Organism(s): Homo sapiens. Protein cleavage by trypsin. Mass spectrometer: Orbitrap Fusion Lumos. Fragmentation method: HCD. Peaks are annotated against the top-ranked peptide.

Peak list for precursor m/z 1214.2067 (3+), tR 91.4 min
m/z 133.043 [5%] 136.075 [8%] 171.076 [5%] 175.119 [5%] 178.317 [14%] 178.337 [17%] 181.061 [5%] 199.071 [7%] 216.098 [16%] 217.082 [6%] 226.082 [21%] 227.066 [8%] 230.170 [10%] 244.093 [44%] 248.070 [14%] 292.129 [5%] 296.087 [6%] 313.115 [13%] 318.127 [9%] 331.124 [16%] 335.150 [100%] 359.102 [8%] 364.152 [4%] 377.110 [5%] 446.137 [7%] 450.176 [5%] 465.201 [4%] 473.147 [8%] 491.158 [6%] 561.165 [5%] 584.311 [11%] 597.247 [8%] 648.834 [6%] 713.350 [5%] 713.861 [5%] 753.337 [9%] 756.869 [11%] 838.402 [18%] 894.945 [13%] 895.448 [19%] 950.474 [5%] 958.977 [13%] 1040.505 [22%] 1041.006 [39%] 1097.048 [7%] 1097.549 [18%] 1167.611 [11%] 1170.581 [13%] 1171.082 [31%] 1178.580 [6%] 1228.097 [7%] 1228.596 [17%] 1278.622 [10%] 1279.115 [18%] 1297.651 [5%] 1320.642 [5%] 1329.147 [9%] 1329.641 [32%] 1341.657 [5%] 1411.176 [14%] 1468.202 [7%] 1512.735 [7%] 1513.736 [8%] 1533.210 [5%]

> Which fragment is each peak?
  133.043 imm C(cam)
  136.075 imm Y
  175.119 y1
  216.098 a2
  217.082 y3-NH3^2
  226.082 b2-H2O
  227.066 b2-NH3
  230.170 intact tag
  244.093 b2
  248.070 int. SC(cam)
  292.129 int. YQ
  313.115 b3-H2O
  318.127 y2-NH3
  331.124 b3
  335.150 y2
  359.102 int. ESC(cam)-H2O
  364.152 int. TDF
  377.110 int. ESC(cam)
  450.176 y3
  465.201 int. TTDF
  473.147 b4-H2O
  491.158 b4
  561.165 b5-NH3
  584.311 y8^2
  597.247 y4
  648.834 y9^2
  713.350 y10^2
  753.337 y6
  756.869 y11^2
  838.402 y12^2
  894.945 y13^2
  895.448 y13^2 13C
  958.977 y14^2
  1040.505 y15^2
  1041.006 y15^2 13C
  1097.048 y16^2
  1167.611 y8
  1170.581 y17^2
  1171.082 y17^2 13C
  1228.097 y18^2
  1228.596 y18^2 13C
  1278.622 y19^2
  1279.115 y19^2 13C
  1320.642 y20-NH3^2
  1329.147 y20^2
  1512.735 y11
  1513.736 y11 13C

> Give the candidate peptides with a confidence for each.
NESC(cam)SENYTTDFIYQLYSEEGK(tmt)GVFDC(cam)R (99%)

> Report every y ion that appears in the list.
y1, y2, y3, y4, y6, y8, y9, y10, y11, y12, y13, y14, y15, y16, y17, y18, y19 and y20.